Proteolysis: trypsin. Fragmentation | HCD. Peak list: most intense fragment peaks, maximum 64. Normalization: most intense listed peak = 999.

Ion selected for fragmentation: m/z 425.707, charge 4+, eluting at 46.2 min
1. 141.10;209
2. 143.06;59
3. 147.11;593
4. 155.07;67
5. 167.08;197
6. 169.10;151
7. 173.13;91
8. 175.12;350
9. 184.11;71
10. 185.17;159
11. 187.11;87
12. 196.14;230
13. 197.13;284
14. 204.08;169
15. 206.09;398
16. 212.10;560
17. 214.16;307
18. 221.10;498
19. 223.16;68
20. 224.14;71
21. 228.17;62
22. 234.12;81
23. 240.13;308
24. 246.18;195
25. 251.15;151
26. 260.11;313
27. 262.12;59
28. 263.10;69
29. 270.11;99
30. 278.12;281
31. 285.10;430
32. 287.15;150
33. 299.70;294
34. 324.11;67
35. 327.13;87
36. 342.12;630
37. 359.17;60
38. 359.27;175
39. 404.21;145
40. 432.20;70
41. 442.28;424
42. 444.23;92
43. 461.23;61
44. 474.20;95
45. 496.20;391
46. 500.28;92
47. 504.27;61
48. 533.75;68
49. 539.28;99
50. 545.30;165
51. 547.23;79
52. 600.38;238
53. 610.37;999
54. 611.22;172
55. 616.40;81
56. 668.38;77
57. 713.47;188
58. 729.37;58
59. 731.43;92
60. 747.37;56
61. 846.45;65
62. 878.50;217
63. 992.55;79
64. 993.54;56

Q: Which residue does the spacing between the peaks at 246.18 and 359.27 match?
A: Peak-to-peak difference 113.09; matches leucine or isoleucine (L/I), residue mass 113.08.

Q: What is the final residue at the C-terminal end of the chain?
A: Lysine, i.e. K.

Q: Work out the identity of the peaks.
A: 147.11 [y1]; 246.18 [y2]; 359.27 [y3]; 616.40 [y5]; 731.43 [y6]; 878.50 [y7]; 992.55 [y8]; 545.30 [y9^2]; 285.10 [b2]; 143.06 [b2^2]; 342.12 [b3]; 496.20 [b5]; 611.22 [b6]; 228.17 [y2-H2O]; 299.70 [y5-H2O^2]; 221.10 [b2-CH4SO]; 278.12 [b3-CH4SO]; 324.11 [b3-H2O]; 432.20 [b5-CH4SO]; 547.23 [b6-CH4SO]; 212.10 [internal GPG]; 270.11 [internal PGD]; 327.13 [internal DPN]; 359.17 [internal PNF]; 474.20 [internal DPNF]

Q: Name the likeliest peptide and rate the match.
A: HM[+15.9949]GPGDPNFDEKLVK
Certainty: high

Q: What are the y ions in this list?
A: y1, y2, y3, y5, y6, y7, y8 and y9.